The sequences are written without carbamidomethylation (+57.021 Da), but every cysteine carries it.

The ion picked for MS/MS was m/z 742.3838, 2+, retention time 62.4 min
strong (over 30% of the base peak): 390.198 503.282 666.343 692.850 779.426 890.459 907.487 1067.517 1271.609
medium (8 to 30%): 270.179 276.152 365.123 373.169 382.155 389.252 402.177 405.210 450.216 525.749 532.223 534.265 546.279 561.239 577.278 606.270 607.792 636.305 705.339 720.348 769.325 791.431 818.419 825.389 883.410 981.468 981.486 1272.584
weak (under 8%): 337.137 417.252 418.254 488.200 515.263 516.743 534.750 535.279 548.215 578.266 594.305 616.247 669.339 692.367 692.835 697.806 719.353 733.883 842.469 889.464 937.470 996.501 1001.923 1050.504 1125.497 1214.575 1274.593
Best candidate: VLGFCQLYLNEK (99%)
Molecular formula: C68H106N16O19S
Calculated monoisotopic mass: 1482.7541 Da
Precursor mass error: -0.7 ppm
Matched intensity: 73%
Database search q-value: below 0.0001
Protein: Potassium-transporting ATPase alpha chain 1 (ATP4A, P20648)
Protein positions: 563-574
Protein's organism: Homo sapiens
Measured neutral mass: 1482.753 Da
Residues the ladder does not order: E11-K12
Assigned peaks: 270.179: b3 | 276.152: y2 | 373.169: y3-NH3 | 389.252: a4 | 390.198: y3 | 402.177: int(CQL) | 405.210: int(QLY) | 417.252: b4 | 503.282: y4 | 525.749: y8-NH3^2+ | 534.265: y8^2+ | 577.278: b5 | 607.792: y9^2+ | 636.305: y10^2+ | 666.343: y5 | 692.850: y11^2+ | 705.339: b6 | 779.426: y6 | 818.419: b7 | 889.464: y7-H2O | 890.459: y7-NH3 | 907.487: y7 | 981.486: b8 | 1050.504: y8-NH3 | 1067.517: y8 | 1214.575: y9 | 1271.609: y10

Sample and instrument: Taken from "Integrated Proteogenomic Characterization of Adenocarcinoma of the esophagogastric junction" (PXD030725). Sample organism: Homo sapiens. Recorded for this sample: material: esophagogastric junction tissue. Cleavage enzyme: trypsin. MS used: autoflex.